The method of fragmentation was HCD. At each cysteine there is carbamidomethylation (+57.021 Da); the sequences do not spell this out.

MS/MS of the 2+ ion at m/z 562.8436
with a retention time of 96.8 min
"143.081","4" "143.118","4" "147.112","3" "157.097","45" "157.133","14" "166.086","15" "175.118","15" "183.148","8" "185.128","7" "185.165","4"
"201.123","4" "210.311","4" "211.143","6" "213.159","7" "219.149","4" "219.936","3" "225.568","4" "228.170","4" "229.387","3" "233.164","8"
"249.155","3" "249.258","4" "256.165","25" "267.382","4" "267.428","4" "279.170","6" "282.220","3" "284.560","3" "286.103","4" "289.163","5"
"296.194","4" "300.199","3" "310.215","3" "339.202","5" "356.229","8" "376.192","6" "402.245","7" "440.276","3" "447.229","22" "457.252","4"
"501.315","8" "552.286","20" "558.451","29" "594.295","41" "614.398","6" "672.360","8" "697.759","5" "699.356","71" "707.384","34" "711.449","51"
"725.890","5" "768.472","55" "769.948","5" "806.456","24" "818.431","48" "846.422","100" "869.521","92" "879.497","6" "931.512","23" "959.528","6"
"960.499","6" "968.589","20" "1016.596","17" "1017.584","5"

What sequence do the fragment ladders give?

Charge 2+ and m/z 562.8436 put the neutral mass of the precursor at 1123.673 Da.

From the C-terminus, the y series, with water plus one proton (19.018) as its origin:
y1 175.118: +156.100 = R
y2 289.163: +114.045 = N
y3 402.245: +113.082 = L/I
y4 501.315: +99.070 = V
y5 614.398: +113.083 = L/I
y6 711.449: +97.051 = P
y7 768.472: +57.023 = G
y8 869.521: +101.049 = T
y9 968.589: +99.068 = V
Remaining mass between the last y ion and MH+: 156.09 = a gap (could be R, or G + V, in either order)

b fragments, read from the N-terminus, starting with one proton (1.007):
b? 157.097: +156.090 = a gap (could be R, or G + V, in either order)
b? 256.165: +99.068 = V

Sequence with mass gaps: [gap 156.090]VTGPLVLNR. Any L could be I.

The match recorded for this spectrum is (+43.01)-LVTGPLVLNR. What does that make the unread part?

156.090: (+43.01)-L, 156.090 by calculation
Calculated mass 1123.671 Da; observed 1123.673 Da.

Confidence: almost certain
Explained peaks: 175.118 [y1], 289.163 [y2], 402.245 [y3], 501.315 [y4], 614.398 [y5], 711.449 [y6], 356.229 [y6^2], 768.472 [y7], 869.521 [y8], 968.589 [y9], 157.097 [b1], 256.165 [b2], 339.202 [b3-H2O], 228.170 [a2], 310.215 [internal PLV]